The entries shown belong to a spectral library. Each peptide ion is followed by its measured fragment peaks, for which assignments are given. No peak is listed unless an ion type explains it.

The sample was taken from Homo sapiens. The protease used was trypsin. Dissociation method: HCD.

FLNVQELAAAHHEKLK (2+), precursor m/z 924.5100
• [129.103,55] "y1-H2O"
• [147.113,36] "y1"
• [186.124,48] "int(NV-CO)"
• [214.118,11] "int(NV)"
• [228.135,23] "int(LN)"
• [233.165,67] "a2"
• [258.109,11] "int(QE)"
• [261.160,58] "b2"
• [267.109,11] "int(HE)"
• [375.202,100] "b3"
• [388.295,12] "y3"
• [446.277,22] "a4"
• [474.273,28] "b4"
• [654.395,30] "y5"
• [791.454,31] "y6"
• [862.496,24] "y7"
• [933.529,27] "y8"
• [1004.560,36] "y9"
• [1117.652,32] "y10"
• [1246.687,33] "y11"
• [1357.723,24] "y12-NH3"
• [1374.737,12] "y12"
Probability: 0.99